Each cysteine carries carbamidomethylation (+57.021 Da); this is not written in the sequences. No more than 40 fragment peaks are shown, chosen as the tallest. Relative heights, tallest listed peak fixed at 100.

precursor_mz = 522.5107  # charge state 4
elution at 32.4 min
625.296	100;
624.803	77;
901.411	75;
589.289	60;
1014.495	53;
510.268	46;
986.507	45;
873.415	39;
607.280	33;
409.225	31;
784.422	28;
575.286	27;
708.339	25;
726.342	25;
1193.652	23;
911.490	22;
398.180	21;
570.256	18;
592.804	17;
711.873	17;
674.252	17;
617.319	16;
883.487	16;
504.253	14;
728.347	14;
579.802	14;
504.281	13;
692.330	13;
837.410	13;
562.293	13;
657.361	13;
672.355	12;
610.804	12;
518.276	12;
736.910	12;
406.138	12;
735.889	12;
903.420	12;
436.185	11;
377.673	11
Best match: RHEM(+15.99)PPHIYAITDTAYR
ID confidence: confident, 98%
Mods: oxidation on M4 | Error: +3.9 ppm | Explained intensity: 60% | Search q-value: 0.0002 | Protein: Myosin-9 (MYH9, P35579) | Protein positions: 143-159 | Species: Homo sapiens | Precursor neutral mass: 2086.014 Da
Fragment assignments: 409.225 -> y3+, 510.268 -> y4+, 589.289 -> b9++, 607.280 -> y5-H2O+, 624.803 -> b10++, 625.296 -> y5+, 708.339 -> y6-H2O+, 726.342 -> y6+, 837.410 -> b7-CH4SO+, 873.415 -> a7+, 901.411 -> b7+, 986.507 -> a8+, 1014.495 -> b8+

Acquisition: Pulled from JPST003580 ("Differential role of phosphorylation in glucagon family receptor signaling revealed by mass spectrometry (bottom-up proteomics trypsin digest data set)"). The material is from Homo sapiens. Conditions of this sample: strain: FreeStyle 293-F; material: cells; treatment: vehicle (DMSO); time: 10 min. Proteins were digested with trypsin.